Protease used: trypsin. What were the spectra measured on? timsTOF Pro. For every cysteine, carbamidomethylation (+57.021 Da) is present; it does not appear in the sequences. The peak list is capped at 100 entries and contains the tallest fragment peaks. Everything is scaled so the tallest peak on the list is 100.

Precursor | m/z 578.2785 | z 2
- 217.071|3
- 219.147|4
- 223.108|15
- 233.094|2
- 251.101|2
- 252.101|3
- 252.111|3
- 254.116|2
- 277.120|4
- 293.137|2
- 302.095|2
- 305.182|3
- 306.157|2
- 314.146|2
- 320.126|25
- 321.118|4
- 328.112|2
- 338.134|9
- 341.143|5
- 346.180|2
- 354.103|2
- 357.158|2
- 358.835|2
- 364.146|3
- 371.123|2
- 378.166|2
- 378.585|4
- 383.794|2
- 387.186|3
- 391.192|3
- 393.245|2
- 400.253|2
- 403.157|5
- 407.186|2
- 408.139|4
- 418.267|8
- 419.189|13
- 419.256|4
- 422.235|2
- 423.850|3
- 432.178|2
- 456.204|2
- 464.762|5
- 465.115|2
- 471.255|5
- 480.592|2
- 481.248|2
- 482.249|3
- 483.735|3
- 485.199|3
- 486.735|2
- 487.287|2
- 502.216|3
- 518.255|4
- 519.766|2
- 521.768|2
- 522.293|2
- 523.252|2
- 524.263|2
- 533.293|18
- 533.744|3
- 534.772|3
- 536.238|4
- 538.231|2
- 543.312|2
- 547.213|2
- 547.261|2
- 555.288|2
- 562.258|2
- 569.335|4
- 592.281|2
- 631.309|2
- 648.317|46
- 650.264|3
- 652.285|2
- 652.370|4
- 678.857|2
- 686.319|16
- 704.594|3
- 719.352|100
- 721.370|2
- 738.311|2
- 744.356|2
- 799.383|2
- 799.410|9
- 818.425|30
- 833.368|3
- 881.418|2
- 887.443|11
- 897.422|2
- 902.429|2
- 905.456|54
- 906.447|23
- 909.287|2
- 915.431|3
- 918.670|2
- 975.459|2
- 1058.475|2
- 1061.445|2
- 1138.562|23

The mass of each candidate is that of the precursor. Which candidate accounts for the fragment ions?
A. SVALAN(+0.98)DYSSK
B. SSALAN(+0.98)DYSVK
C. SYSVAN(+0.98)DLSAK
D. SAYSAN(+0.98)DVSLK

Selected: C, SYSVAN(+0.98)DLSAK.

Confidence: almost certain
Peak assignments:
* 223.108 = a2
* 233.094 = b2-H2O
* 251.101 = b2
* 305.182 = y3
* 320.126 = b3-H2O
* 338.134 = b3
* 387.186 = int. DLSA
* 400.253 = y4-H2O
* 418.267 = y4
* 419.189 = b4-H2O
* 533.293 = y5
* 534.772 = y10^2
* 648.317 = y6
* 719.352 = y7
* 818.425 = y8
* 833.368 = b8-H2O
* 887.443 = y9-H2O
* 905.456 = y9